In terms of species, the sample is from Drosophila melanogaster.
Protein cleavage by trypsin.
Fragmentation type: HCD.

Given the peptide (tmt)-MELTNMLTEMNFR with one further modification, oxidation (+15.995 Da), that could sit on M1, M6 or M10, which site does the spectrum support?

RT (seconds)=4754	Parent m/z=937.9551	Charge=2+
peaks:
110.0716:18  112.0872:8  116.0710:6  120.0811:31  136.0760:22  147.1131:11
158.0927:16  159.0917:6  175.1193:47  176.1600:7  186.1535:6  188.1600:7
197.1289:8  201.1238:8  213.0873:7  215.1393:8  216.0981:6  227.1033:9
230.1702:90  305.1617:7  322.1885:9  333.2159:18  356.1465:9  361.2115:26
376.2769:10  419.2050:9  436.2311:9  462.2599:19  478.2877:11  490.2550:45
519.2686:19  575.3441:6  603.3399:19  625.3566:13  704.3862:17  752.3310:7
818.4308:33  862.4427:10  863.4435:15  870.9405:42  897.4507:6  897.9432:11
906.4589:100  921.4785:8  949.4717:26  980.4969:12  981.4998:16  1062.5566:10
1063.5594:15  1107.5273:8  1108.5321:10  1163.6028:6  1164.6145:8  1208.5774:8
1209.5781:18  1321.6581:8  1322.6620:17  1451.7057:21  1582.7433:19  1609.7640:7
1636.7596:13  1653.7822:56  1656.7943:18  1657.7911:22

M10 carries the modification: (tmt)-MELTNMLTEM(ox)NFR. b6 at 949.4717, b7 at 1062.5566 and b8 at 1163.6028 can be explained by M10 but not by M6. The observation of b1 at 361.2115, b2 at 490.2550 and b5 at 818.4308 is consistent with M10 and inconsistent with M1.

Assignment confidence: 0.99
Matched peaks: 175.1193 y1, 322.1885 y2, 436.2311 y3, 361.2115 b1, 490.2550 b2, 603.3399 b3, 704.3862 b4, 818.4308 b5, 949.4717 b6, 1062.5566 b7, 1163.6028 b8, 158.0927 y1-NH3, 305.1617 y2-NH3, 419.2050 y3-NH3, 519.2686 y4-CH4SO, 862.4427 y7-CH4SO, 1107.5273 y9-CH4SO, 1208.5774 y10-CH4SO, 1321.6581 y11-CH4SO, 333.2159 a1, 462.2599 a2, 575.3441 a3, 921.4785 a6, 112.0872 Imm-R-NH3, 120.0811 Imm-F, 230.1702 intact tag, 1108.5321 y9-CH4SO+i, 1164.6145 b8+i